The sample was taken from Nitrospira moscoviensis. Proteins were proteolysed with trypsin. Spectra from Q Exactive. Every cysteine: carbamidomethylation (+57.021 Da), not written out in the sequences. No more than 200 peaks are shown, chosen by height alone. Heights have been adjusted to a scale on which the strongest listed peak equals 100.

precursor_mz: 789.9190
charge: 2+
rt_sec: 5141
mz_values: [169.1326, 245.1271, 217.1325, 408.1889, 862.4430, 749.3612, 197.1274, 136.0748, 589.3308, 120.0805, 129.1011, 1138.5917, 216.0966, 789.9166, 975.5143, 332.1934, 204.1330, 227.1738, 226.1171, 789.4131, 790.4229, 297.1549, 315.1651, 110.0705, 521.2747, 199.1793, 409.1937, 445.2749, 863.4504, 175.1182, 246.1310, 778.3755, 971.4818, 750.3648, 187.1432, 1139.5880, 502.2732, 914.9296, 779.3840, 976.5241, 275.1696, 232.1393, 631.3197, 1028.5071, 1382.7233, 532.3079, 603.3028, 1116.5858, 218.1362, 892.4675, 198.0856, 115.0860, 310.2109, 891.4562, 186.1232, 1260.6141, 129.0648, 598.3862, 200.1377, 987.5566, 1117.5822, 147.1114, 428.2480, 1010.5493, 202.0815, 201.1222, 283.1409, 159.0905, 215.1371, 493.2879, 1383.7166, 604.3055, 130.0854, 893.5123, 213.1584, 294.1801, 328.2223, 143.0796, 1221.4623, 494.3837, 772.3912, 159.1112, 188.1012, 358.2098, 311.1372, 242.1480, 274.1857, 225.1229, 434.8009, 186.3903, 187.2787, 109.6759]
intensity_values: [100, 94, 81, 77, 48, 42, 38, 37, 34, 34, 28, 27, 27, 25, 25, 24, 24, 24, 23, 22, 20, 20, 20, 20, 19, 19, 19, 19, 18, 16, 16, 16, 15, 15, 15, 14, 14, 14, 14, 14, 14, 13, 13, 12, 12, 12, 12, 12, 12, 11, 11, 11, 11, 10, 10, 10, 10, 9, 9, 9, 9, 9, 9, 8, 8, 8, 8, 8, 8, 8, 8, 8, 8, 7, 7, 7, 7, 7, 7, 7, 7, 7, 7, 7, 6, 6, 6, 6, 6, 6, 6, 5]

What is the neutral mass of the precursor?
It is 1577.823 Da, since (m/z − 1.00728) × 2 gives that value.

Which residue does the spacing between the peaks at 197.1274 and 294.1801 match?
The separation is 97.0527, consistent with proline (P) at residue mass 97.0528.

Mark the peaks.
immonium F: 120.0805
y1-H2O: 129.1011
y1-NH3: 130.0854
immonium Y: 136.0748
y1: 147.1114
a2: 169.1326
y2-H2O: 186.1232
b2: 197.1274
y2: 204.1330
internal-LGA: 242.1480
y3: 275.1696
b3: 294.1801
y4-NH3: 315.1651
y4: 332.1934
internal-PFY: 408.1889
internal-PFY isotope: 409.1937
y5-NH3: 428.2480
y5: 445.2749
internal-PFYI: 521.2747
y6: 532.3079
y7: 589.3308
y8: 749.3612
y8 isotope: 750.3648
prec 2+: 789.9166
prec 2+ isotope: 790.4229
y9: 862.4430
y9 isotope: 863.4504
y10: 975.5143
y10 isotope: 976.5241
y11: 1138.5917
y11 isotope: 1139.5880
y13: 1382.7233
y13 isotope: 1383.7166

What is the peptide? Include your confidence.
PVPFYILCGSLGAGK
Chance of being right: 0.99
Alternatives: none close

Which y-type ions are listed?
y1, y2, y3, y4, y5, y6, y7, y8, y9, y10, y11 and y13.

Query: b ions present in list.
b2 and b3.

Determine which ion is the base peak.
The annotation at m/z 169.1326 is a2, which stands for the first 2 residues (PV), charge 1+, minus CO.

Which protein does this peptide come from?
Putative P-loop guanosine triphosphatase, CobW-like (NITMOv2_3444, A0A0K2GFW2), residues 2 to 16.